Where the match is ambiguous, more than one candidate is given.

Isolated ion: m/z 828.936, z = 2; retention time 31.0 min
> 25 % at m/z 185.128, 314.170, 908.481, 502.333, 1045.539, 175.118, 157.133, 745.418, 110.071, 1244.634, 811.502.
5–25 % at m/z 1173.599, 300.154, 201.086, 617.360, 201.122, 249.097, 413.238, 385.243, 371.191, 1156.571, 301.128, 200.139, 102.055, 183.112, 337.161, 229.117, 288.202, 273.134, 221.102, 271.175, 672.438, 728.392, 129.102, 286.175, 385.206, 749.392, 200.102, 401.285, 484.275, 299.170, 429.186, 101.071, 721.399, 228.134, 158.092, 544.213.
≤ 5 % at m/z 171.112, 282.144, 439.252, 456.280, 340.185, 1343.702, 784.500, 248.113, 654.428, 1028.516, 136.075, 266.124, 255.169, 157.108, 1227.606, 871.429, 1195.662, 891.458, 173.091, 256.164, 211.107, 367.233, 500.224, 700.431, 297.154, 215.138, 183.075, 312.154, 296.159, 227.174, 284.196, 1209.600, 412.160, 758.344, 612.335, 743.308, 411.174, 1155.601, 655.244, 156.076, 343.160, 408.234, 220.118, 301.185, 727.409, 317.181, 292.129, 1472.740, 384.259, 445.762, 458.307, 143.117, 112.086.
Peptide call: LAEVAQHYQDTLIR
Assignment confidence: 0.99
Chemical formula: C73H117N21O23
Theoretical neutral mass: 1655.8631 Da
Share of listed intensity explained: 84%
Backbone bonds with an ion: 12 of 13
Source protein: Ras GTPase-activating-like protein IQGAP1 (IQGAP1, P46940)
Organism: Homo sapiens
Measured neutral mass: 1655.857 Da
Marked peaks: {"b2": 185.128, "b3": 314.170, "y7": 908.481, "y4": 502.333, "y8": 1045.539, "y1": 175.118, "a2": 157.133, "y6": 745.418, "Imm-H": 110.071, "y10": 1244.634, "y9": 1173.599, "int(AEV)": 300.154, "int(AE)": 201.086, "y5": 617.360, "int(EV-28)": 201.122, "b4": 413.238, "a4": 385.243, "int(AEVA)": 371.191, "y9-17": 1156.571, "int(HY)": 301.128, "Imm-E": 102.055, "int(AQH)": 337.161, "int(EV)": 229.117, "y2": 288.202, "int(HY-28)": 273.134, "y2-17": 271.175, "y6-17": 728.392, "a3": 286.175, "b7": 749.392, "int(AQ)": 200.102, "y3": 401.285, "b5": 484.275, "int(VAQ)": 299.170, "int(QHY)": 429.186, "Imm-Q": 101.071, "a7": 721.399, "y1-17": 158.092, "int(HYQD)": 544.213, "int(VA)": 171.112, "int(AEV-18)": 282.144, "a5": 456.280, "y11": 1343.702, "y8-17": 1028.516, "Imm-Y": 136.075, "int(QH)": 266.124, "y1-18": 157.108, "y10-17": 1227.606, "y7-17": 891.458, "int(AE-28)": 173.091, "int(EV-18)": 211.107, "int(AQHY)": 500.224, "int(TL)": 215.138, "int(AE-18)": 183.075, "b3-18": 296.159, "int(LI)": 227.174, "b6": 612.335, "y6-18": 727.409, "int(YQ)": 292.129, "y12": 1472.740, "y3-17": 384.259, "int(VA-28)": 143.117, "Imm-R-17": 112.086}

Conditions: Species of origin: Homo sapiens. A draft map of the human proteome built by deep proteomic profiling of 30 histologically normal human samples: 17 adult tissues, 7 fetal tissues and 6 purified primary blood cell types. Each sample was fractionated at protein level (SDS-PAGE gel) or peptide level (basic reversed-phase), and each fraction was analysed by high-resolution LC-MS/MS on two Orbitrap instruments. Peptide fragmentation: HCD.